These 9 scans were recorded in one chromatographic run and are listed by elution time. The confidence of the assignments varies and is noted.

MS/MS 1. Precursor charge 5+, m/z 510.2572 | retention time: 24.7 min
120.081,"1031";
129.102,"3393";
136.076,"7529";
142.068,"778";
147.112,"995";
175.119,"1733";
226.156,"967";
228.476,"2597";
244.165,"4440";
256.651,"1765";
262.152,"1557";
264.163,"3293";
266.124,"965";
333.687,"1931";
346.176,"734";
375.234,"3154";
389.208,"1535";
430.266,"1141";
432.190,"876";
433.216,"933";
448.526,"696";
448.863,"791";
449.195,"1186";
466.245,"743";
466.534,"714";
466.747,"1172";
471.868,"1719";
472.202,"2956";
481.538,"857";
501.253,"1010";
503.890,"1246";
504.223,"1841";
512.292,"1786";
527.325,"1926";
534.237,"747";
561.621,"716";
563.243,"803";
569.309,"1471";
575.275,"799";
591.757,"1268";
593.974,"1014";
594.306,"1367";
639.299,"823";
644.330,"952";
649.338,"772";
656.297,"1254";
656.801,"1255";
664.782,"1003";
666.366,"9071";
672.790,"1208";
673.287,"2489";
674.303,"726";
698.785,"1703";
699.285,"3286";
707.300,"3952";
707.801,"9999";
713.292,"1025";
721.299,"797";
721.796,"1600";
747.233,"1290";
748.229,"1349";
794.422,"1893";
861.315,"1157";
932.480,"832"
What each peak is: 147.11 [y1 +K], 244.17 [y2 +P], 430.27 [y4 +SV], 527.33 [y5 +P], 264.16 [y5^2+], 129.10 [y1-H2O], 226.16 [y2-H2O], 120.08 [imm(F)]
ID: EGHDKPVFNGAGKPHSSTSSPSVPK
Confidence in the match: uncertain, 60%

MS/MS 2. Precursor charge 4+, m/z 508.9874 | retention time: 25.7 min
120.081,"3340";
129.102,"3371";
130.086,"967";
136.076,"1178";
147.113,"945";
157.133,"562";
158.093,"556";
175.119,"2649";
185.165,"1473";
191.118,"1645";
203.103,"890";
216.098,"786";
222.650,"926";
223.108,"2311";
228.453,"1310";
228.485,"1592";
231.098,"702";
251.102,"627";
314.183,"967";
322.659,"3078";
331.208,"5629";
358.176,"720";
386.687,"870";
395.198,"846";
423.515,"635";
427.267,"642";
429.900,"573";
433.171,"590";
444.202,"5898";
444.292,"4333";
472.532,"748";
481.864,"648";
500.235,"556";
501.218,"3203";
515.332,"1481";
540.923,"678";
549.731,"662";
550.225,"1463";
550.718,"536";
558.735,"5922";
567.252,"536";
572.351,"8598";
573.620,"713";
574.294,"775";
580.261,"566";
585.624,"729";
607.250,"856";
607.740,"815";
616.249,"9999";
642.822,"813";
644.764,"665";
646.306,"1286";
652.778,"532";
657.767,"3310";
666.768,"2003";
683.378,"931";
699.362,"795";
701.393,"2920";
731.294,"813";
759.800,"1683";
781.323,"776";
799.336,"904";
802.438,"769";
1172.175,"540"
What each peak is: 175.12 [y1 +R], 331.21 [y3 +GV], 444.29 [y4 +I], 222.65 [y4^2+], 515.33 [y5 +A], 572.35 [y6 +G], 701.39 [y7 +E], 802.44 [y8 +T], 322.66 [b5^2+], 358.18 [b6^2+ +A], 386.69 [b7^2+ +G], 444.20 [b8^2+ +D], 501.22 [b9^2+ +N], 558.74 [b10^2+ +D], 616.25 [b11^2+ +D], 666.77 [b12^2+ +T], 731.29 [b13^2+ +E], 759.80 [b14^2+ +G], 158.09 [y1-NH3], 314.18 [y3-NH3], 427.27 [y4-NH3], 683.38 [y7-H2O], 549.73 [b10-H2O^2+], 550.23 [b10-NH3^2+], 607.25 [b11-H2O^2+], 607.74 [b11-NH3^2+], 657.77 [b12-H2O^2+], 203.10 [internal TE-CO], 231.10 [internal TE]
ID: RSREDAGDNDDTEGAIGVR
Confidence in the match: secure, 99%

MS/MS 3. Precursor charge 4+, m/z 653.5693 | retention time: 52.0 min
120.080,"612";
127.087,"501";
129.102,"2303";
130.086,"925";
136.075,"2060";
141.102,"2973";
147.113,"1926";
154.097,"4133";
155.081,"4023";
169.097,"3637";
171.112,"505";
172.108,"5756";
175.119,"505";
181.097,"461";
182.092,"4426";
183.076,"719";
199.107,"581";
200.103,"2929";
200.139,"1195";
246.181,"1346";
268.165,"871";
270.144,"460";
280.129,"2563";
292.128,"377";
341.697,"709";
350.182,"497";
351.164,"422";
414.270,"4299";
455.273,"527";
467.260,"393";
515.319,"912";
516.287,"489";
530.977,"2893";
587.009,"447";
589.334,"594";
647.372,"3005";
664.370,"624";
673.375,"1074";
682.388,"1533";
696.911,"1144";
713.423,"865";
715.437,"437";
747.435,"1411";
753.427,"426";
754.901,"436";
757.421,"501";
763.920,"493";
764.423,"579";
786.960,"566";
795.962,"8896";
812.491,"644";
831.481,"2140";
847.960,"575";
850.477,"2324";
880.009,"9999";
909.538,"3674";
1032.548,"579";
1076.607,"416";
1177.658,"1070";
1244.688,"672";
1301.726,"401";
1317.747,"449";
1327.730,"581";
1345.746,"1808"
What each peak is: 175.12 [y1 +R], 713.42 [y6], 200.14 [a2]
ID: NIDSKEVDAMHQWENTPLKAER
Confidence in the match: uncertain, 60%
Another precursor seems to contribute: QAPAPTVIRDPPSITPAVK/3 at m/z 653.37, with 147.11 [y1], 200.10 [b2], 246.18 [y2], 414.27 [y4], 515.32 [y5], 715.44 [y7], 812.49 [y8], 909.54 [y9]

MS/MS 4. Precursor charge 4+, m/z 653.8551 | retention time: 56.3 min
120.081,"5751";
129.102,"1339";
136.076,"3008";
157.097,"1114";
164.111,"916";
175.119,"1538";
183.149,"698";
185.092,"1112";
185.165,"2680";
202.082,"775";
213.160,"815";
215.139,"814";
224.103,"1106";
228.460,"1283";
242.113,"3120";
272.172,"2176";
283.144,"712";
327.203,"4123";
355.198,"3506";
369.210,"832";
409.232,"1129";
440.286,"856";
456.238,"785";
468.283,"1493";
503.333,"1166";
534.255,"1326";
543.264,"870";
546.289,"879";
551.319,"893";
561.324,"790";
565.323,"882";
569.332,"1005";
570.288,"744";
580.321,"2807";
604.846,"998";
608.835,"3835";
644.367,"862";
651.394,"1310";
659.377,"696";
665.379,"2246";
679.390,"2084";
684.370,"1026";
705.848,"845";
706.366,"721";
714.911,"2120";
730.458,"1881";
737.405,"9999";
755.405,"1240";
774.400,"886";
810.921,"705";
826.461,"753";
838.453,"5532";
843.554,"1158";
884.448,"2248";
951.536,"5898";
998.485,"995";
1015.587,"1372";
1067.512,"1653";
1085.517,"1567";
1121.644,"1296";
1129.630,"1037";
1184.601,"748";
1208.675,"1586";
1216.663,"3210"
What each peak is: 503.33 [y4], 730.46 [y6 +NL], 1015.59 [y9 +GDI], 1129.63 [y10 +N], 565.32 [y10^2+], 1216.66 [y11 +S], 608.84 [y11^2+], 665.38 [y12^2+ +I], 714.91 [y13^2+ +V], 684.37 [b6], 755.41 [b7 +A], 884.45 [b8 +E], 998.49 [b9 +N], 1085.52 [b10 +S], 543.26 [b10^2+], 1184.60 [b11 +V], 129.10 [y1-H2O], 737.41 [b7-H2O], 1067.51 [b10-H2O], 534.26 [b10-H2O^2+], 215.14 [a2]
ID: LEERGVAENSVVISNGDINLSLRK
Confidence in the match: secure, 99%

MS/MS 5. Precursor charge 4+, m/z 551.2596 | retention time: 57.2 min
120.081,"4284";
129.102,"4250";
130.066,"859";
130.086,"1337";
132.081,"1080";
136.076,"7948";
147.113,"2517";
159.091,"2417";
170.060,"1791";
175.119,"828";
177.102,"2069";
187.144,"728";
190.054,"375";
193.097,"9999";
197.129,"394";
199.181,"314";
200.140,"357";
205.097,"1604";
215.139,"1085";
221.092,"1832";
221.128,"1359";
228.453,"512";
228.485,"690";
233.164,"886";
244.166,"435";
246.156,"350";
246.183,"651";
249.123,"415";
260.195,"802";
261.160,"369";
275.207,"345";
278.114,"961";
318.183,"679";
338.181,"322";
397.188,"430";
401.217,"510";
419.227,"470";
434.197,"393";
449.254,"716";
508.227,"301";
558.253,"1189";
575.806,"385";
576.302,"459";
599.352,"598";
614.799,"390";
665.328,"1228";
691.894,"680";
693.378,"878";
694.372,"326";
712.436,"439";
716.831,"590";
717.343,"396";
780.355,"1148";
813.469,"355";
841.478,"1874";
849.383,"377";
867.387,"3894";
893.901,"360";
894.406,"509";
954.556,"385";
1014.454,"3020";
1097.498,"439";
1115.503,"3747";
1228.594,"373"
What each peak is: 147.11 [y1 +K], 246.18 [y2 +V], 893.90 [y14^2+], 397.19 [b9^3+], 129.10 [y1-H2O], 130.09 [y1-NH3], 508.23 [b8-H2O^2+], 136.08 [imm(Y)], 159.09 [imm(W)], 894.41 [y14^2+ iso1]
ID: WTKEEEETRQMYDMVVK
Confidence in the match: probable, 90%
Another precursor seems to contribute: GYGFITFSDSECAKK/3 at m/z 551.59, with 221.09 [b2], 275.21 [y2], 278.11 [b3], 449.25 [y4], 665.33 [y6], 780.36 [y7], 867.39 [y8], 1014.45 [y9], 1115.50 [y10], 1228.59 [y11]

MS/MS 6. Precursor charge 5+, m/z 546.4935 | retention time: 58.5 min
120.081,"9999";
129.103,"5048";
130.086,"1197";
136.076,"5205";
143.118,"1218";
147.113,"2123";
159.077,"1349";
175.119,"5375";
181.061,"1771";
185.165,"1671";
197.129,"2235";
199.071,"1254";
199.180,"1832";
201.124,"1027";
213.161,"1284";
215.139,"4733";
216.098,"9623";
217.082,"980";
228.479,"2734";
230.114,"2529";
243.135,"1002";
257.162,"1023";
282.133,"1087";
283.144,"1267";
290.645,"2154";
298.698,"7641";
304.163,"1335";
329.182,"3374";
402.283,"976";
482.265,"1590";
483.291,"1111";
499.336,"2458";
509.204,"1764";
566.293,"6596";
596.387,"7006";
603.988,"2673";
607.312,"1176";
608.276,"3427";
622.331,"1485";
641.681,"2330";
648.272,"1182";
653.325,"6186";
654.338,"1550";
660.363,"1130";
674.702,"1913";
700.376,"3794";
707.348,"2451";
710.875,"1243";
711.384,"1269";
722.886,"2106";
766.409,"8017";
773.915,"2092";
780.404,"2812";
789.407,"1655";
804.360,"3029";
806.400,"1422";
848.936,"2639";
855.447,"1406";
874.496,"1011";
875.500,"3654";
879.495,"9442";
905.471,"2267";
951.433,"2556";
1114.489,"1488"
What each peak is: 175.12 [y1 +R], 402.28 [y3 +KV], 660.36 [y5 +EE], 789.41 [y6 +E], 722.89 [y12^2+], 482.27 [y12^3+], 780.40 [y13^2+ +D], 848.94 [y14^2+ +H], 566.29 [y14^3+], 905.47 [y15^2+ +L], 603.99 [y15^3+], 641.68 [y16^3+ +L], 674.70 [y17^3+ +V], 509.20 [b5], 608.28 [b6 +V], 707.35 [b7 +V], 806.40 [b8 +V], 257.16 [y2-NH3]
ID: AGHDQVVVLLHDVRDVSVEEEKVR
Confidence in the match: secure, 99%

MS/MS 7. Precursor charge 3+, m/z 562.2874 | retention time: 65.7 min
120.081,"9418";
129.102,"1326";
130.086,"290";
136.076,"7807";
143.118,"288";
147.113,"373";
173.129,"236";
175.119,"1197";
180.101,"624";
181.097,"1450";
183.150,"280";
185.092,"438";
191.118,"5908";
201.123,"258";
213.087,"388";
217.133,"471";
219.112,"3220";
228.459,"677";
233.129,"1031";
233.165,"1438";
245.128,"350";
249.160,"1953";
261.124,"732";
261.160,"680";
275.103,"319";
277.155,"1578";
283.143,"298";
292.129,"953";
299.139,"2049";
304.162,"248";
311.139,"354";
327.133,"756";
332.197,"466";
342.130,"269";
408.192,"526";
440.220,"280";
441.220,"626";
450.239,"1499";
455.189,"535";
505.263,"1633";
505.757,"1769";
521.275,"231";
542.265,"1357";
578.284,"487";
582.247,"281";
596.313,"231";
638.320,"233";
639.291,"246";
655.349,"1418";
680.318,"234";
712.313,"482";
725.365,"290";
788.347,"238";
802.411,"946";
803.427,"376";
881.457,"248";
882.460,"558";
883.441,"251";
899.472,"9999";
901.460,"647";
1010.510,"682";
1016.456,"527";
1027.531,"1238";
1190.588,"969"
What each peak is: 175.12 [y1 +R], 304.16 [y2 +E], 441.22 [y3 +H], 542.27 [y4 +T], 655.35 [y5 +L], 802.41 [y6 +F], 899.47 [y7 +P], 450.24 [y7^2+], 1027.53 [y8 +Q], 1190.59 [y9 +Y], 219.11 [b2 +AF], 332.20 [b3 +I], 883.44 [b7], 638.32 [y5-NH3], 881.46 [y7-H2O], 1010.51 [y8-NH3], 505.26 [y8-H2O^2+], 505.76 [y8-NH3^2+], 725.37 [y11-NH3^2+], 191.12 [a2], 217.13 [internal PF-CO], 233.17 [internal FI-CO], 245.13 [internal PF], 249.16 [internal IY-CO], 261.16 [internal FI], 277.16 [internal IY], 292.13 [internal YQ], 299.14 [internal YY-CO], 327.13 [internal YY], 440.22 [internal IYY], 455.19 [internal YYQ], 120.08 [imm(F)], 136.08 [imm(Y)]
ID: AFIYYQPFLTHER
Confidence in the match: secure, 99%

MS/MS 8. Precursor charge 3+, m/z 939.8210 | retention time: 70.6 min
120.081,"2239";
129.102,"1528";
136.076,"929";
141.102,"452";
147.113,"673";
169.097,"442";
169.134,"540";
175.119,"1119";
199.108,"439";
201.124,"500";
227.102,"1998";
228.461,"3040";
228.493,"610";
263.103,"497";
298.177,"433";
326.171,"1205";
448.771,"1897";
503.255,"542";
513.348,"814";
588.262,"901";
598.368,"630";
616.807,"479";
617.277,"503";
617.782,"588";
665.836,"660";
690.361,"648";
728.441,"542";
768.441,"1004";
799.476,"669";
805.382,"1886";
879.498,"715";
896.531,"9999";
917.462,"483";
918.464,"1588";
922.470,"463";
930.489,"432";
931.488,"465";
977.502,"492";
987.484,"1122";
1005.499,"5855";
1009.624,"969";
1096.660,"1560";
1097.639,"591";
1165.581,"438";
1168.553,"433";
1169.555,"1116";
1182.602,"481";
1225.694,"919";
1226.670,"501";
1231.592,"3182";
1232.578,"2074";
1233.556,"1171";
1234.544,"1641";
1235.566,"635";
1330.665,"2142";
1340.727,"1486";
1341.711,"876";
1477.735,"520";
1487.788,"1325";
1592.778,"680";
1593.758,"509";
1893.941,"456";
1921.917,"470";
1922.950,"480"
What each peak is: 147.11 [y1 +K], 513.35 [y4 +PLR], 728.44 [y6 +NT], 799.48 [y7 +A], 896.53 [y8 +P], 448.77 [y8^2+], 1009.62 [y9 +L], 1096.66 [y10 +S], 1225.69 [y11 +E], 1340.73 [y12 +D], 1487.79 [y13 +F], 690.36 [b6], 805.38 [b7 +D], 918.46 [b8 +L], 1005.50 [b9 +S], 503.26 [b9^2+], 1231.59 [b11 +PE], 1330.67 [b12 +V], 665.84 [b12^2+], 1477.74 [b13 +F], 1592.78 [b14 +D], 1921.92 [b17 +ESL], 129.10 [y1-H2O], 879.50 [y8-NH3], 120.08 [b2-NH3^2+], 987.48 [b9-H2O], 977.50 [a9], 141.10 [internal PA-CO], 169.10 [internal PA], 199.11 [internal TP], 201.12 [internal VT], 227.10 [internal PE], 263.10 [internal FD], 298.18 [internal LSP], 326.17 [internal PEV]
ID: RVTFGEDLSPEVFDESLPANTPLRK
Confidence in the match: secure, 99%

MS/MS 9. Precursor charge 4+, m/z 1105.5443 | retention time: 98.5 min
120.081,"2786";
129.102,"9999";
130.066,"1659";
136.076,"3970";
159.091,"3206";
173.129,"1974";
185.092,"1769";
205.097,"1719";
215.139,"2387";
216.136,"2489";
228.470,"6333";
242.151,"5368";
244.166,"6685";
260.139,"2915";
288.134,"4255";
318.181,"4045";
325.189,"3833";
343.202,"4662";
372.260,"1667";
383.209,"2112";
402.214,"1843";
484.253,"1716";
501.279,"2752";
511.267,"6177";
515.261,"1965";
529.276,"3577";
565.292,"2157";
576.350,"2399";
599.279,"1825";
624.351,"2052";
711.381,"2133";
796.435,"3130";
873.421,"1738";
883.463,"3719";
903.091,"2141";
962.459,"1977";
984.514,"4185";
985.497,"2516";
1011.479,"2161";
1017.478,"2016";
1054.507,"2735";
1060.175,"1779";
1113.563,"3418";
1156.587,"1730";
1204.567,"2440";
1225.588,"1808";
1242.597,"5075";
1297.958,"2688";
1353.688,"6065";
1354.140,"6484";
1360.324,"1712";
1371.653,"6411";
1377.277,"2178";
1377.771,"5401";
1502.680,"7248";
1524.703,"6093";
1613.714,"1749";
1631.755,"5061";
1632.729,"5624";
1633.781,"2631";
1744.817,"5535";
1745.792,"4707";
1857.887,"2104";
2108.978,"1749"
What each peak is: 244.17 [y2 +PK], 372.26 [y3 +K], 576.35 [y5 +GF], 796.44 [y7 +GY], 883.46 [y8 +S], 984.51 [y9 +T], 1113.56 [y10 +E], 1242.60 [y11 +E], 1371.65 [y12 +E], 1502.68 [y13 +M], 1744.82 [y15 +LE], 1857.89 [y16 +I], 1054.51 [y18^2+ +SY], 1524.70 [y28^2+], 242.15 [b3 +AGI], 343.20 [b4 +T], 529.28 [b5 +W], 1156.59 [b22^2+], 129.10 [y1-H2O], 484.25 [y9-NH3^2+], 1225.59 [y11-NH3], 1613.71 [y14-H2O], 325.19 [b4-H2O], 511.27 [b5-H2O], 624.35 [b6-H2O], 711.38 [b7-H2O], 501.28 [a5], 185.09 [internal PS], 205.10 [internal GF], 215.14 [internal IT], 216.14 [internal SK], 260.14 [internal TW-CO], 288.13 [internal TW], 402.21 [internal WSK], 515.26 [internal SLQW], 120.08 [imm(F)], 136.08 [imm(Y)], 159.09 [imm(W)]
ID: AGITWLSLQWSKPSGTPSDEGISYILEMEEETSGYGFKPK
Confidence in the match: probable, 90%

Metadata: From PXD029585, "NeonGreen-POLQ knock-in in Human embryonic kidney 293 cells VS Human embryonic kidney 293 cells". Origin (species): Homo sapiens. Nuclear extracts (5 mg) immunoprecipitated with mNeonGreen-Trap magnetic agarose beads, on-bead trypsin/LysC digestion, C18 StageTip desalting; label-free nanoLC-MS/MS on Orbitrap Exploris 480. Conditions of this sample: strain: HEK-293T; material: nuclear extract; extract: mNeonGreen-Trap immunoprecipitation. The digesting enzyme was trypsin. Acquisition details: instrument Orbitrap Exploris 480, fragmentation HCD.